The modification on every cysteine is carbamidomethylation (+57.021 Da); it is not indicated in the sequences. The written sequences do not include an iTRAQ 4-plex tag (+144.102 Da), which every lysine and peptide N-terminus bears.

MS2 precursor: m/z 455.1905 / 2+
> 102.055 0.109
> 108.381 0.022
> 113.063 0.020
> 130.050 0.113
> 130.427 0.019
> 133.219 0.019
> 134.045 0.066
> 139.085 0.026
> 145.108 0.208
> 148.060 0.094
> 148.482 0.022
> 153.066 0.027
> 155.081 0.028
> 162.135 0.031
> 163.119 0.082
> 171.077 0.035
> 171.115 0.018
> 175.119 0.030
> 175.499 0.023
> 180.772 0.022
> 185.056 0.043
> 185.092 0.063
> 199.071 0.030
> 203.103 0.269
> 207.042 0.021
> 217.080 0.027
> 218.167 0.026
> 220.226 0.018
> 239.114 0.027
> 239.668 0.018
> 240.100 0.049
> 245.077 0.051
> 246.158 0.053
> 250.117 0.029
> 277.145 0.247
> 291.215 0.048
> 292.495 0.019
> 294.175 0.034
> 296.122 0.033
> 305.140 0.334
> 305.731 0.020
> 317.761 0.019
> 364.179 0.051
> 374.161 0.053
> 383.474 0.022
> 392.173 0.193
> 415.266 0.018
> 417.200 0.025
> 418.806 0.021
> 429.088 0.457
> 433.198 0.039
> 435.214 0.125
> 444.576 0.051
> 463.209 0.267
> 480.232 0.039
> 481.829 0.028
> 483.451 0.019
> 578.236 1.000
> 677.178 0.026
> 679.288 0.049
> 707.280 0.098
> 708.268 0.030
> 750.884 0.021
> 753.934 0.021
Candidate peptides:
* CSADESP, 0.90
PTMs: only the fixed ones
Molecular formula: C32[13C]3H56N9[15N]O16S
Calculated monoisotopic mass: 908.3667 Da
Mass error: -0.3 ppm
Bond coverage: 5 of 6
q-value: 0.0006
Source protein: Serine/threonine-protein kinase 26 (STK26, Q9P289)
Identified fragments:
| m/z | ion |
|---|---|
| 578.236 | b4 |
| 305.140 | b1 |
| 203.103 | y2 |
| 463.209 | b3 |
| 277.145 | a1 |
| 145.108 | whole tag |
| 392.173 | b2 |
| 435.214 | a3 |
| 102.055 | imm(E) |
| 707.280 | b5 |
| 185.092 | y2-H2O |
| 374.161 | b2-H2O |
| 364.179 | a2 |
| 245.077 | internal DE |
| 679.288 | a5 |
| 199.071 | internal ES-H2O |
| 217.080 | internal ES |

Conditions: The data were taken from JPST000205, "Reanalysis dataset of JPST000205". The sample under study is from Homo sapiens. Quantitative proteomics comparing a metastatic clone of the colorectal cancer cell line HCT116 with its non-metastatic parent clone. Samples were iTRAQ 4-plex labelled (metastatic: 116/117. Experimental condition: strain: HCT116; material: cells; health: colorectal cancer; itraq mix: metastatic clone (116, 117) vs non-metastatic parent clone (114, 115). The proteins underwent trypsin digestion. Measurements were performed with LTQ Orbitrap Velos as the instrument.